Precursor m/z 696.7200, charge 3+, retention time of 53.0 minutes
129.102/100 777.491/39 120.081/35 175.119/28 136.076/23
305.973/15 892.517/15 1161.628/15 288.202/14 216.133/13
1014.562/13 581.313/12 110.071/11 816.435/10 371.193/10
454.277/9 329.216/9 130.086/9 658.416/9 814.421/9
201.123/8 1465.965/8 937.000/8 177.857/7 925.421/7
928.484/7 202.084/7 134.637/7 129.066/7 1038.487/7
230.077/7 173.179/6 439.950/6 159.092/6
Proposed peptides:
1) SKLQEIDIFNNQLKELR | high
Modified residues: none
Molecular formula: C92H154N26O29
Monoisotopic mass: 2087.1375 Da
Precursor error: +0.3 ppm
Share of listed intensity explained: 39%
Protein: Intersectin-1 (ITSN1, Q15811)
Location: 595-611
Residues the ladder does not order: S1-K2, E5-D7, N10-Q12, L13-E15
Identified fragments: {"120.081": "immonium F", "175.119": "y1", "1161.628": "y9", "288.202": "y2", "216.133": "b2", "1014.562": "y8", "581.313": "y9^2+", "816.435": "y13^2+", "371.193": "int. LQE", "329.216": "b3", "658.416": "y5", "814.421": "b7", "937.000": "y15^2+", "928.484": "y15-17^2+"}

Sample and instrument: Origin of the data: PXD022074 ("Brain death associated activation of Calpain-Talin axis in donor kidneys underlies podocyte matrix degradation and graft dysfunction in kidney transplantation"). The specimen is from Homo sapiens. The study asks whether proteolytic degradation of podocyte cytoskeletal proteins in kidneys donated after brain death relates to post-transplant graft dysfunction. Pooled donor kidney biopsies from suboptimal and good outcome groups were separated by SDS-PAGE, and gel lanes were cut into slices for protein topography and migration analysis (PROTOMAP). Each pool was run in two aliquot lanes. Experimental condition: run type: fraction series; material: kidney cortex biopsy, pooled; fraction: gel slice 06. Cleavage enzyme: trypsin. Source instrument: Q Exactive HF.